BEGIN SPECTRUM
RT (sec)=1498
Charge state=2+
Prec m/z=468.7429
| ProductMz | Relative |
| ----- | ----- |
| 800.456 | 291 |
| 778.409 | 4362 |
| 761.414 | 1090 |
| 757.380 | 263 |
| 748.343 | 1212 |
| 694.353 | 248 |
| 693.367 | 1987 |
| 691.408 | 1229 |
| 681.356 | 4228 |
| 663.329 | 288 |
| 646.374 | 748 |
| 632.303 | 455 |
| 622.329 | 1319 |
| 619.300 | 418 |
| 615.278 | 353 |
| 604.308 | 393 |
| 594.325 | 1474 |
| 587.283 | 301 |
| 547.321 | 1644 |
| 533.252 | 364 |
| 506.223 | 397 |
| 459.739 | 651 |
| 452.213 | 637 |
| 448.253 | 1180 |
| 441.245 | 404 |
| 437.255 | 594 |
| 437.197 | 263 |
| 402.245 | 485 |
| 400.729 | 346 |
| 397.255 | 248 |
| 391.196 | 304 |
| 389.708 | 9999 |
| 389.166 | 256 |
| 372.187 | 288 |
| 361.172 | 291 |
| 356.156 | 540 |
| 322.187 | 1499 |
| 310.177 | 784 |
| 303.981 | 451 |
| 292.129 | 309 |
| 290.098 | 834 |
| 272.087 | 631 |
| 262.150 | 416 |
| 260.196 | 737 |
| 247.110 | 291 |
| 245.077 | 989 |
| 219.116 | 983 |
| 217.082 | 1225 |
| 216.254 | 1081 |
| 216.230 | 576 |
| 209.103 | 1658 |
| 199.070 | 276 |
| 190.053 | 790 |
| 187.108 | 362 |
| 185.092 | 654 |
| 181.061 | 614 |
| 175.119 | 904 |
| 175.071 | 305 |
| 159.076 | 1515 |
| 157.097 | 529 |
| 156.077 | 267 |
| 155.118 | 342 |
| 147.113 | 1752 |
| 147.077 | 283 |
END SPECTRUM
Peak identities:
- 147.11: y1 +K
- 310.18: y2 +Y
- 594.33: y5 +GNL
- 681.36: y6 +S
- 778.41: y7 +P
- 389.71: y7++
- 159.08: b2 +GT
- 459.74: precursor-H2O++
- 157.10: PS-CO internal
- 185.09: PS internal
- 356.16: PSGN internal
- 372.19: SGNL internal
- 391.20: NLY internal
- 632.30: PSGNLY internal
Call: GTPSGNLYK
Certainty: near certain
PTMs: none | Chemical formula: C41H65N11O14 | Calculated monoisotopic mass: 935.4712 Da | Precursor mass error: +0.0 ppm | Explained intensity: 45% | Precursor neutral mass: 935.471 Da | Order not fixed by the main ion series: G1-T2, G5-L7

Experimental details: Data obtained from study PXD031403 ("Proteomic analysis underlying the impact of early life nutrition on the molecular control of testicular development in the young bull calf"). The sample was prepared from Bos taurus. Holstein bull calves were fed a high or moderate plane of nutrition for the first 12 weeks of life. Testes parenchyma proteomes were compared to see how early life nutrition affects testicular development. Testis tissue homogenized, digested with PreOmics iST kit; label-free DDA on Q Exactive HF-X with M-Class UPLC, C18 column, 85 min gradient. Sample conditions: material: testes parenchyma. Enzymatic digestion was performed using trypsin. The fragments were produced by HCD.